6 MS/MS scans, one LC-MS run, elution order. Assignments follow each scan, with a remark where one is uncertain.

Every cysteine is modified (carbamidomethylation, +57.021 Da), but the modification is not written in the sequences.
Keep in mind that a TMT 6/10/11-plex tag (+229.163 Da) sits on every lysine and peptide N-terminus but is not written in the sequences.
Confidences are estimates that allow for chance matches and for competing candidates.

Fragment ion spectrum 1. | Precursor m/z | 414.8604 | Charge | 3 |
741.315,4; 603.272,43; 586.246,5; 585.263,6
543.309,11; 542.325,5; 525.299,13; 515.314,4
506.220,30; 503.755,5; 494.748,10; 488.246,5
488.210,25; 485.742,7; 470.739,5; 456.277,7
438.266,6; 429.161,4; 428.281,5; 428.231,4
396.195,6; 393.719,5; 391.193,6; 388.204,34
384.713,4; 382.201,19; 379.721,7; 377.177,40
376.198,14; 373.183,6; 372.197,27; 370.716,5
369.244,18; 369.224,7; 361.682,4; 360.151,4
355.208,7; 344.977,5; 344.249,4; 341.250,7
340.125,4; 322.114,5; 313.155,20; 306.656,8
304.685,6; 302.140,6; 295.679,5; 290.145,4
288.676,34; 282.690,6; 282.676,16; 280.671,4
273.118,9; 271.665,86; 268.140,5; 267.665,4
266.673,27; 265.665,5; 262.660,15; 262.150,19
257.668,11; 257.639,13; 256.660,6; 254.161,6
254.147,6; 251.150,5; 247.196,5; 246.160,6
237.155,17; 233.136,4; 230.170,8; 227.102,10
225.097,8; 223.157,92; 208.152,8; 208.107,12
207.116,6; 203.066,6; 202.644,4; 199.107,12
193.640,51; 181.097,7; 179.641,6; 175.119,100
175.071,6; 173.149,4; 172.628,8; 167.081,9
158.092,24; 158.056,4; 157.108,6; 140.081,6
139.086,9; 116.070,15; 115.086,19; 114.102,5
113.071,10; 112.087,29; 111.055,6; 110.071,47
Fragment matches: 175.119: y1 | 271.665: b3-H3PO4²⁺ | 193.640: b1²⁺ | 603.272: y5 | 377.177: y3 | 506.220: y4 | 112.087: imm R-NH3 | 488.210: y4-H2O | 158.092: y1-NH3 | 382.201: prec-H3PO4³⁺ | 237.155: b2²⁺ | 273.118: y2-NH3 | 230.170: cleaved tag | 456.277: b2-NH3 | 485.742: b7-H3PO4²⁺ | 302.140: y5²⁺ | 585.263: y5-H2O | 157.108: y1-H2O | 542.325: b3-H3PO4 | 586.246: y5-NH3 | 384.713: b5-H3PO4²⁺ | 428.231: b6-H3PO4²⁺ | 290.145: y2 | 429.161: int. PESD | 360.151: y3-NH3
Top hit: RSS[Phospho]PESDR, probability 98%
Measured neutral mass: 1241.559 Da

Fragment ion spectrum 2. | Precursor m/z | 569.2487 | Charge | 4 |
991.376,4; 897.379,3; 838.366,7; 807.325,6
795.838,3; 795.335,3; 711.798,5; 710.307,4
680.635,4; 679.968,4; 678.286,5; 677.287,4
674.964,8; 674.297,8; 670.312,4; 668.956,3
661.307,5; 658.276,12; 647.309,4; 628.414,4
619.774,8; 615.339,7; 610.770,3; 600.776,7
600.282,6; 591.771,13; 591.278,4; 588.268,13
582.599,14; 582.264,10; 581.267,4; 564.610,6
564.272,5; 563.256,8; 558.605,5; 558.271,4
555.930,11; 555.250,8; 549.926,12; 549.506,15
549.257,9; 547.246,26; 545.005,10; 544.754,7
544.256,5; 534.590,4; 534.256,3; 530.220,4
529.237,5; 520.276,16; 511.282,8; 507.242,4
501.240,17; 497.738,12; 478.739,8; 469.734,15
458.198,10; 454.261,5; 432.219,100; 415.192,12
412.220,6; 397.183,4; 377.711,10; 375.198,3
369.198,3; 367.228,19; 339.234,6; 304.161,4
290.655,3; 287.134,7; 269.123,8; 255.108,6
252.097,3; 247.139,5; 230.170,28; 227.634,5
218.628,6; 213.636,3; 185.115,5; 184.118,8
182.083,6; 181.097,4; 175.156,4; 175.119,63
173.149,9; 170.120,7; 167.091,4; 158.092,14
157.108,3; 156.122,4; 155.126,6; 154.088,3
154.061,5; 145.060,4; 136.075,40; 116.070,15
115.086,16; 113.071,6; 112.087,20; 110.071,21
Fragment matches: 432.219: y4 | 175.119: y1 | 136.075: imm Y | 230.170: cleaved tag | 110.071: imm H | 112.087: imm R-NH3 | 367.228: b1 | 469.734: b7-H2O²⁺ | 158.092: y1-NH3 | 591.771: b9-H2O²⁺ | 415.192: y4-NH3 | 377.711: b5²⁺ | 478.739: b7²⁺ | 184.118: b1²⁺ | 511.282: b3 | 287.134: y2-NH3 | 600.776: b9²⁺ | 339.234: a1 | 412.220: b6-H2O²⁺ | 218.628: b2-H2O²⁺ | 454.261: b2 | 529.237: y5-NH3 | 227.634: b2²⁺ | 247.139: b3-H2O²⁺ | 304.161: y2 | 145.060: int. SG | 670.312: b10-NH3²⁺ | 290.655: b4-H2O²⁺ | 534.256: b8-H2O²⁺ | 375.198: y3 | 369.198: b5-NH3²⁺ | 157.108: y1-H2O
Top hit: HSGSRSDEDRY[Phospho]QNGAER as its M+1 isotope, probability 75%
Measured neutral mass: 2272.966 Da (M+1 peak)

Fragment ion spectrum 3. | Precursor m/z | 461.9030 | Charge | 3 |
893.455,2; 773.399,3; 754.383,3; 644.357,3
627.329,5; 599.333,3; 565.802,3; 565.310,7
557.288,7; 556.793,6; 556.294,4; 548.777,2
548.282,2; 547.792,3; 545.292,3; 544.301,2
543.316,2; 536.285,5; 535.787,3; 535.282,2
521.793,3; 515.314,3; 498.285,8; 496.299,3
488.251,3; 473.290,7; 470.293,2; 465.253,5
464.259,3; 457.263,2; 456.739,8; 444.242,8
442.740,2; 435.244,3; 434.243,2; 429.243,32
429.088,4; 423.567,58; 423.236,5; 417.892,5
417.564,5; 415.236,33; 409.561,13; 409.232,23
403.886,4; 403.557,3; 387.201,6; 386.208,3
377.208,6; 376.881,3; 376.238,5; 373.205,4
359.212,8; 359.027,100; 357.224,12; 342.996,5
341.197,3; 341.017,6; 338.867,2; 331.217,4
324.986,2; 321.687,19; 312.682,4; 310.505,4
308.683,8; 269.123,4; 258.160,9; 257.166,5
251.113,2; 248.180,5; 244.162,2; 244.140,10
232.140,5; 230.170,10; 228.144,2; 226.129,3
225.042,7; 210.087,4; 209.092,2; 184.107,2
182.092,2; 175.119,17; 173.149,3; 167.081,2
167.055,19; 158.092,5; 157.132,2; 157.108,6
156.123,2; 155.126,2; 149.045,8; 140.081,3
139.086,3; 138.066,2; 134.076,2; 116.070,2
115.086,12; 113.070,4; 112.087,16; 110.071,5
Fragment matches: 429.243: prec-H3PO4³⁺ | 321.687: y5-H3PO4²⁺ | 175.119: y1 | 112.087: imm R-NH3 | 357.224: y3-H3PO4 | 244.140: y2-H3PO4 | 230.170: cleaved tag | 258.160: b2²⁺ | 456.739: b5-NH3²⁺ | 498.285: b2-NH3 | 359.212: b1 | 387.201: b4²⁺ | 157.108: y1-H2O | 158.092: y1-NH3 | 627.329: b3-NH3 | 257.166: y4-H3PO4²⁺ | 465.253: b5²⁺ | 331.217: a1 | 386.208: y6-H3PO4²⁺ | 515.314: b2 | 773.399: b4 | 521.793: b6²⁺ | 464.259: y7-H3PO4²⁺ | 644.357: b3
Top hit: EREERLS[Phospho]R, probability 99%
Measured neutral mass: 1382.687 Da

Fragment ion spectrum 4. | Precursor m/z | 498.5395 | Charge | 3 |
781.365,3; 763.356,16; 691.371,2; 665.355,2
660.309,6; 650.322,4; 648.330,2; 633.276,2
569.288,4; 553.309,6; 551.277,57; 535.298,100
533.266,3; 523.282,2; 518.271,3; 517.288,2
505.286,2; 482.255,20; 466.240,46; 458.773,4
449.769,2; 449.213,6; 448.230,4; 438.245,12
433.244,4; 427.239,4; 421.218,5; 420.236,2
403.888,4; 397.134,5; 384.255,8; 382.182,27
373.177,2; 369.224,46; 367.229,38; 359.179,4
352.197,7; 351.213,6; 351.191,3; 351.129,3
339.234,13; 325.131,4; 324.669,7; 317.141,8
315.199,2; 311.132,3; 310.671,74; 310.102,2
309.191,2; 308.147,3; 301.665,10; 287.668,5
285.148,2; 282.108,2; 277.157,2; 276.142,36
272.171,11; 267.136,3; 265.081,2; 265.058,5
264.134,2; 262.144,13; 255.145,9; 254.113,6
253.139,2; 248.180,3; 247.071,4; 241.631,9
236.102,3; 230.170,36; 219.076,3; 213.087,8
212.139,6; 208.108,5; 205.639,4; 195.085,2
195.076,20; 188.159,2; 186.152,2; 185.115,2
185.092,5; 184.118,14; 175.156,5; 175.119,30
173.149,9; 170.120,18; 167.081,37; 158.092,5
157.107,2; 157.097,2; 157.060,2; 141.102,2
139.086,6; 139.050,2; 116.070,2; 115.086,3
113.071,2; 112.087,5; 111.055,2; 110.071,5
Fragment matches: 535.298: y5-H3PO4 | 551.277: b3-H3PO4 | 369.224: y3 | 367.229: b1 | 230.170: cleaved tag | 276.142: b3-H3PO4²⁺ | 175.119: y1 | 382.182: b5-H3PO4²⁺ | 482.255: b2 | 763.356: b5-H3PO4 | 184.118: b1²⁺ | 339.234: a1 | 438.245: y4-H3PO4 | 272.171: y2 | 241.631: b2²⁺ | 255.145: y2-NH3 | 213.087: int. PD | 317.141: y5²⁺ | 352.197: y3-NH3 | 324.669: b4-H3PO4²⁺ | 351.213: y3-H2O | 112.087: imm R-NH3 | 185.092: int. PD-CO | 110.071: imm H | 265.058: int. S[Phospho]P | 158.092: y1-NH3 | 325.131: b3²⁺ | 650.322: y6-H3PO4 | 185.115: y3²⁺ | 648.330: b4-H3PO4 | 157.107: y1-H2O | 633.276: y5
Top hit: HDS[Phospho]PDPS[Phospho]PPR, probability 99%
Measured neutral mass: 1492.597 Da

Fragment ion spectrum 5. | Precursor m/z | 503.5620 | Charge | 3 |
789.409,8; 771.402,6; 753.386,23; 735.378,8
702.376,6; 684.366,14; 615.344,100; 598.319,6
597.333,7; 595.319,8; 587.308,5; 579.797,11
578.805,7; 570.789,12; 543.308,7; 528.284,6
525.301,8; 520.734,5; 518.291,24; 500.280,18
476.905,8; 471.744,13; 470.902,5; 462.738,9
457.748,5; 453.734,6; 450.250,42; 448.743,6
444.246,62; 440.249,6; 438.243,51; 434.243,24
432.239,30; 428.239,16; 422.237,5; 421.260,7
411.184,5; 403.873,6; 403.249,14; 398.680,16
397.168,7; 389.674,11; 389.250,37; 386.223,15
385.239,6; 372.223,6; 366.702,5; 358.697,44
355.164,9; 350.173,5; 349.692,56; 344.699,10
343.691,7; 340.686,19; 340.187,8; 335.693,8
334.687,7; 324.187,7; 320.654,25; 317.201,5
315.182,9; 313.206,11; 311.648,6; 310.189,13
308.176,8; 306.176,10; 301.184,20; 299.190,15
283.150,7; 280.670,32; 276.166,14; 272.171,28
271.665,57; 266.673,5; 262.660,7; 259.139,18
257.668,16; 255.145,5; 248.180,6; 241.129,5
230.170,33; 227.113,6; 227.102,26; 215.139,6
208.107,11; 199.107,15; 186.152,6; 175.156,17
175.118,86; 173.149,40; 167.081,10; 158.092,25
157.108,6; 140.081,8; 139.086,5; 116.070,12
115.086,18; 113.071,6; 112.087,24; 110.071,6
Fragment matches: 615.344: y5 | 175.118: y1 | 271.665: b3-H3PO4²⁺ | 389.250: y3 | 230.170: cleaved tag | 320.654: b3²⁺ | 158.092: y1-NH3 | 518.291: y4 | 112.087: imm R-NH3 | 259.139: y2-NH3 | 500.280: y4-H2O | 398.680: b5-H3PO4²⁺ | 386.223: b2-H3PO4 | 684.366: y6-H3PO4 | 276.166: y2 | 355.164: b4-H2O²⁺ | 315.182: b4-H3PO4²⁺ | 340.187: int. PEL | 308.176: y5²⁺ | 597.333: y5-H2O | 771.402: y7-H3PO4 | 311.648: b3-H2O²⁺ | 372.223: y3-NH3 | 598.319: y5-NH3 | 157.108: y1-H2O | 470.902: prec-H3PO4³⁺ | 317.201: b1
Top hit: SS[Phospho]RSS[Phospho]PELTR, probability 25%; or S[Phospho]SRSS[Phospho]PELTR, probability 25%; or SS[Phospho]RS[Phospho]SPELTR, probability 20%; or S[Phospho]SRS[Phospho]SPELTR, probability 20%
Measured neutral mass: 1507.664 Da

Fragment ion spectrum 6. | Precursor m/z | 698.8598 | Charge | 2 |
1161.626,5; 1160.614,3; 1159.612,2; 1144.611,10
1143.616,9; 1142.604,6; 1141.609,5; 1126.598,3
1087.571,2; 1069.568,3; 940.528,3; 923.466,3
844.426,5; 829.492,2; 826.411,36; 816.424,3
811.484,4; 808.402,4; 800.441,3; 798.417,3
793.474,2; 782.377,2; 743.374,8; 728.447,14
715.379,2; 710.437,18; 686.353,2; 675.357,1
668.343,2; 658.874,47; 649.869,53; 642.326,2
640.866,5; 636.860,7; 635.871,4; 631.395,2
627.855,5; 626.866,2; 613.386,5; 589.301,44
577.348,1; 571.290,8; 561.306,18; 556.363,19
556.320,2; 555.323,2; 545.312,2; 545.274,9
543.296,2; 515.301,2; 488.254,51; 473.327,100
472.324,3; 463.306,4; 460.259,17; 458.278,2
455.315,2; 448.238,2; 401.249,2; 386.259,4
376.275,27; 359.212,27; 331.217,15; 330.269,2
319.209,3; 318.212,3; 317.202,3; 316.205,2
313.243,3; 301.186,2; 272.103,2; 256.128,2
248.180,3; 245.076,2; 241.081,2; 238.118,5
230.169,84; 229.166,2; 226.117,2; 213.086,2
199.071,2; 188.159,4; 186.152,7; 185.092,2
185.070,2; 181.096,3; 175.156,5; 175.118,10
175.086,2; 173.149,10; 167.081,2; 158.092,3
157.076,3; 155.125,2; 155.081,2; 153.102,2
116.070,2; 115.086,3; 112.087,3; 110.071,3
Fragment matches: 473.327: y2 | 230.169: cleaved tag | 649.869: prec-H3PO4²⁺ | 488.254: b2 | 589.301: b3 | 826.411: b6-H3PO4 | 359.212: b1 | 376.275: y1 | 556.363: y3-H3PO4 | 561.306: a3 | 710.437: y5-H3PO4 | 460.259: a2 | 331.217: a1 | 743.374: b5 | 571.290: b3-H2O | 613.386: y4-H3PO4 | 238.118: int. TPG-H2O | 811.484: y6-H3PO4 | 923.466: b7-H3PO4 | 940.528: y7-H3PO4 | 455.315: y2-H2O | 686.353: b4 | 715.379: a5 | 256.128: int. TPG | 668.343: b4-H2O | 155.081: int. PG
Top hit: EETPGT[Phospho]PK, probability 99%
Measured neutral mass: 1395.705 Da

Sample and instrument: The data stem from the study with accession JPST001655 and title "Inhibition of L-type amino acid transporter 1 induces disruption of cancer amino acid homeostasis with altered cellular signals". The sample originates from Homo sapiens. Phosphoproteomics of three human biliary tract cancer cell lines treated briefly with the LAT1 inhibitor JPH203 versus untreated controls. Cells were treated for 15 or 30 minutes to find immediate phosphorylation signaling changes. Tryptic phosphopeptides enriched by Fe(III)-IMAC, TMT 10-plex labeled, mixed, high pH C18 fractionated; nano LC-MS/MS on Q Exactive, MS2-based TMT quantitation. Experimental condition: material: biliary tract cancer cells; strain: KKU-100; time: 15 min; extract: Fe(III)-IMAC phosphopeptide enrichment. The protein sample was treated with trypsin for digestion. These spectra were measured on Q Exactive.